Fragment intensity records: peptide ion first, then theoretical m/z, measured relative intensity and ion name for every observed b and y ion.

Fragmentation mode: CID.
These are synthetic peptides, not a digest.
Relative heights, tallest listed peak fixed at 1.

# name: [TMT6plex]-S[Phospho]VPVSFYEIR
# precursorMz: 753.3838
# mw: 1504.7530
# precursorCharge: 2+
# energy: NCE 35
m/z & INTENSITY & annotation \\
288.203 & 0.330 & y2 \\
397.169 & 0.200 & b1 \\
417.246 & 0.050 & y3 \\
496.237 & 0.050 & b2 \\
505.769 & 0.050 & y8++ \\
580.309 & 0.080 & y4 \\
593.290 & 0.020 & b3 \\
692.358 & 0.140 & b4 \\
727.377 & 0.060 & y5 \\
814.409 & 0.140 & y6 \\
913.478 & 0.020 & y7 \\
926.459 & 0.030 & b6 \\
1010.531 & 1.000 & y8 \\
1089.522 & 0.040 & b7 \\
1109.599 & 0.320 & y9 \\
1218.565 & 0.200 & b8 \\
1331.649 & 0.070 & b9 \\

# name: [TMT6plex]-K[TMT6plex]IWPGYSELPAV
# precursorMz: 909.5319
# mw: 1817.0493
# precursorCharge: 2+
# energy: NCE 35
m/z & INTENSITY & annotation \\
286.176 & 0.030 & y3 \\
399.260 & 0.010 & y4 \\
587.428 & 0.030 & b1 \\
602.368 & 0.050 & b6++ \\
645.884 & 0.050 & b7++ \\
700.512 & 0.030 & b2 \\
710.405 & 0.620 & b8++ \\
766.948 & 1.000 & b9++ \\
815.474 & 0.070 & b10++ \\
850.992 & 0.110 & b11++ \\
886.591 & 0.120 & b3 \\
932.472 & 0.040 & y9 \\
1118.552 & 0.010 & y10 \\
1203.729 & 0.030 & b6 \\
1290.761 & 0.010 & b7 \\
1419.804 & 0.040 & b8 \\
1532.888 & 0.160 & b9 \\

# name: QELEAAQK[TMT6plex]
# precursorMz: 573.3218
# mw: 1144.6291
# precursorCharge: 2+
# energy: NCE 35
m/z & INTENSITY & annotation \\
258.108 & 0.095 & b2 \\
371.193 & 0.095 & b3 \\
376.276 & 1.000 & y1 \\
388.229 & 0.095 & y5++ \\
444.771 & 0.190 & y6++ \\
500.235 & 0.143 & b4 \\
504.334 & 0.762 & y2 \\
509.293 & 0.095 & y7++ \\
642.309 & 0.238 & b6 \\
646.409 & 0.476 & y4 \\
770.368 & 0.190 & b7 \\
775.451 & 0.238 & y5 \\
888.535 & 0.190 & y6 \\

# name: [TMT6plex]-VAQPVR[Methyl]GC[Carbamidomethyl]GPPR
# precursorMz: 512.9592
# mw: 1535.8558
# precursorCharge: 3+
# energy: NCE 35
m/z & INTENSITY & annotation \\
175.119 & 0.160 & y1 \\
185.116 & 0.010 & y3++ \\
272.172 & 0.040 & y2 \\
293.642 & 0.030 & y5++ \\
322.153 & 0.070 & y6++ \\
329.239 & 0.200 & b1 \\
369.224 & 0.130 & y3 \\
400.276 & 0.260 & b2 \\
407.211 & 0.080 & y7++ \\
426.246 & 0.630 & y4 \\
447.790 & 0.020 & b6++ \\
476.301 & 0.210 & b7++ \\
505.272 & 0.220 & y9++ \\
528.334 & 0.830 & b3 \\
556.316 & 0.150 & b8++ \\
569.301 & 0.210 & y10++ \\
584.827 & 1.000 & b9++ \\
586.277 & 0.140 & y5 \\
604.819 & 0.750 & y11++ \\
625.387 & 0.090 & b4 \\
633.353 & 0.520 & b10++ \\
643.298 & 0.720 & y6 \\
681.879 & 0.520 & b11++ \\
724.456 & 0.190 & b5 \\
813.415 & 0.020 & y7 \\
894.572 & 0.020 & b6 \\
951.594 & 0.030 & b7 \\
1137.595 & 0.010 & y10 \\
1168.646 & 0.010 & b9 \\

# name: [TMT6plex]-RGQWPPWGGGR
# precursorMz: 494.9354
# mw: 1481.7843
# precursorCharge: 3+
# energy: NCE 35
m/z & INTENSITY & annotation \\
173.595 & 0.021 & y4++ \\
175.119 & 0.202 & y1 \\
193.639 & 0.021 & b1++ \\
222.150 & 0.043 & b2++ \\
232.140 & 0.011 & y2 \\
286.179 & 0.160 & b3++ \\
289.162 & 0.053 & y3 \\
315.161 & 0.128 & y6++ \\
346.183 & 0.255 & y4 \\
363.688 & 0.724 & y7++ \\
379.219 & 0.340 & b4++ \\
386.271 & 0.032 & b1 \\
427.745 & 0.702 & b5++ \\
443.293 & 0.043 & b2 \\
456.727 & 0.064 & y8++ \\
476.272 & 0.223 & b6++ \\
520.757 & 0.064 & y9++ \\
532.263 & 0.245 & y5 \\
549.267 & 0.032 & y10++ \\
569.311 & 0.255 & b7++ \\
571.351 & 0.149 & b3 \\
597.822 & 0.245 & b8++ \\
626.333 & 0.372 & b9++ \\
629.315 & 1.000 & y6 \\
654.844 & 0.617 & b10++ \\
726.368 & 0.532 & y7 \\
757.431 & 0.192 & b4 \\
912.448 & 0.032 & y8 \\

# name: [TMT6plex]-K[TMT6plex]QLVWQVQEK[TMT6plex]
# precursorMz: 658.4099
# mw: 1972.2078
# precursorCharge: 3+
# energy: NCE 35
m/z & INTENSITY & annotation \\
294.218 & 0.030 & b1++ \\
317.192 & 0.010 & y3++ \\
358.247 & 0.130 & b2++ \\
366.726 & 0.030 & y4++ \\
376.276 & 0.410 & y1 \\
414.789 & 0.410 & b3++ \\
430.756 & 0.030 & y5++ \\
464.323 & 0.700 & b4++ \\
505.318 & 0.280 & y2 \\
523.795 & 0.010 & y6++ \\
557.363 & 0.400 & b5++ \\
573.329 & 0.020 & y7++ \\
587.428 & 0.060 & b1 \\
621.392 & 1.000 & b6++ \\
629.871 & 0.040 & y8++ \\
633.377 & 0.630 & y3 \\
670.926 & 0.580 & b7++ \\
715.487 & 0.040 & b2 \\
732.445 & 0.530 & y4 \\
734.956 & 0.230 & b8++ \\
799.477 & 0.370 & b9++ \\
828.571 & 0.060 & b3 \\
860.504 & 0.150 & y5 \\
927.639 & 0.190 & b4 \\
1046.583 & 0.220 & y6 \\
1113.719 & 0.050 & b5 \\
1145.652 & 0.040 & y7 \\
1241.777 & 0.020 & b6 \\
1340.845 & 0.020 & b7 \\

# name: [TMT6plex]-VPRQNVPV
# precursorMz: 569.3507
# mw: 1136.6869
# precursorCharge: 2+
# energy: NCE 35
m/z & INTENSITY & annotation \\
215.139 & 0.350 & y2 \\
314.207 & 0.020 & y3 \\
329.239 & 0.500 & b1 \\
355.729 & 0.040 & b4++ \\
356.709 & 0.020 & y6++ \\
405.235 & 0.020 & y7++ \\
412.751 & 0.390 & b5++ \\
426.291 & 0.030 & b2 \\
462.285 & 0.750 & b6++ \\
510.811 & 0.300 & b7++ \\
556.309 & 0.030 & y5 \\
582.393 & 0.050 & b3 \\
710.451 & 0.040 & b4 \\
712.410 & 0.010 & y6 \\
809.463 & 1.000 & y7 \\
824.494 & 0.060 & b5 \\
923.562 & 0.460 & b6 \\

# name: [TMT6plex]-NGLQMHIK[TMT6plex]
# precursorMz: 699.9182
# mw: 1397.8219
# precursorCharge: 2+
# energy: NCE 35
m/z & INTENSITY & annotation \\
344.213 & 0.125 & b1 \\
376.276 & 1.000 & y1 \\
401.235 & 0.161 & b2 \\
455.742 & 0.054 & b6++ \\
489.360 & 0.679 & y2 \\
499.805 & 0.018 & y6++ \\
514.319 & 0.250 & b3 \\
528.315 & 0.036 & y7++ \\
626.419 & 0.447 & y3 \\
642.377 & 0.500 & b4 \\
757.459 & 0.322 & y4 \\
773.418 & 0.393 & b5 \\
885.518 & 0.196 & y5 \\
910.477 & 0.554 & b6 \\
998.602 & 0.054 & y6 \\
1023.561 & 0.339 & b7 \\
1055.623 & 0.161 & y7 \\

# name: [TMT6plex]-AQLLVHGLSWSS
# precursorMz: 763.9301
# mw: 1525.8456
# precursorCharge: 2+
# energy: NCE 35
m/z & INTENSITY & annotation \\
429.266 & 0.059 & b2 \\
446.284 & 0.294 & b6++ \\
474.795 & 0.824 & b7++ \\
531.337 & 1.000 & b8++ \\
542.350 & 0.235 & b3 \\
574.853 & 1.000 & b9++ \\
655.434 & 0.941 & b4 \\
667.893 & 0.353 & b10++ \\
711.409 & 0.824 & b11++ \\
754.502 & 0.824 & b5 \\
773.358 & 0.235 & y7 \\
872.426 & 0.118 & y8 \\
891.561 & 0.706 & b6 \\
948.583 & 0.118 & b7 \\
1061.667 & 0.235 & b8 \\

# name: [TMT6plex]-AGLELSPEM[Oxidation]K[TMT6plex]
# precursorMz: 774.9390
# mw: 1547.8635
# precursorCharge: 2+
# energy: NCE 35
m/z & INTENSITY & annotation \\
301.207 & 0.160 & b1 \\
358.229 & 0.090 & b2 \\
376.276 & 0.340 & y1 \\
418.723 & 0.010 & y5++ \\
471.313 & 0.330 & b3 \\
475.265 & 0.020 & y6++ \\
523.311 & 0.160 & y2 \\
596.328 & 0.020 & y8++ \\
600.355 & 0.920 & b4 \\
624.839 & 0.020 & y9++ \\
652.354 & 0.040 & y3 \\
713.440 & 0.820 & b5 \\
749.406 & 0.650 & y4 \\
800.472 & 1.000 & b6 \\
836.439 & 0.550 & y5 \\
897.524 & 0.010 & b7 \\
949.523 & 0.420 & y6 \\
1026.567 & 0.340 & b8 \\
1078.565 & 0.210 & y7 \\
1173.602 & 0.110 & b9 \\
1191.649 & 0.100 & y8 \\
1248.671 & 0.150 & y9 \\

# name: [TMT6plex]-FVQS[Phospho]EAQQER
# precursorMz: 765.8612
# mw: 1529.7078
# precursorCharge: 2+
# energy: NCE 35
m/z & INTENSITY & annotation \\
304.162 & 0.090 & y2 \\
316.162 & 0.030 & y5++ \\
377.239 & 0.580 & b1 \\
380.683 & 0.030 & y6++ \\
432.220 & 0.350 & y3 \\
464.182 & 0.100 & y7++ \\
476.307 & 0.470 & b2 \\
528.211 & 0.020 & y8++ \\
560.279 & 0.470 & y4 \\
577.746 & 0.200 & y9++ \\
604.366 & 0.620 & b3 \\
631.316 & 1.000 & y5 \\
760.358 & 0.090 & y6 \\
771.364 & 0.040 & b4 \\
900.407 & 0.250 & b5 \\
927.357 & 0.290 & y7 \\
971.444 & 0.340 & b6 \\
1055.415 & 0.080 & y8 \\
1099.502 & 0.260 & b7 \\
1154.484 & 0.240 & y9 \\
1227.561 & 0.150 & b8 \\
1356.603 & 0.410 & b9 \\

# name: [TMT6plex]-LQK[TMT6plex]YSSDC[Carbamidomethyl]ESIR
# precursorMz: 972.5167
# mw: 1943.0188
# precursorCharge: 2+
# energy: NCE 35
m/z & INTENSITY & annotation \\
343.254 & 0.030 & b1 \\
375.235 & 0.100 & y3 \\
471.313 & 0.040 & b2 \\
504.278 & 0.010 & y4 \\
583.353 & 0.010 & b6++ \\
640.866 & 0.110 & b7++ \\
664.308 & 0.830 & y5 \\
720.881 & 0.020 & b8++ \\
737.364 & 0.050 & y10++ \\
779.335 & 0.050 & y6 \\
785.403 & 0.070 & b9++ \\
801.393 & 0.110 & y11++ \\
828.571 & 0.200 & b3 \\
866.367 & 0.070 & y7 \\
885.461 & 0.140 & b11++ \\
953.399 & 0.080 & y8 \\
991.634 & 0.070 & b4 \\
1078.666 & 0.040 & b5 \\
1116.463 & 0.150 & y9 \\
1165.698 & 0.030 & b6 \\
1280.725 & 1.000 & b7 \\
1440.756 & 0.020 & b8 \\
1473.720 & 0.070 & y10 \\
1569.798 & 0.130 & b9 \\
1601.779 & 0.070 & y11 \\
1656.830 & 0.040 & b10 \\
1769.914 & 0.120 & b11 \\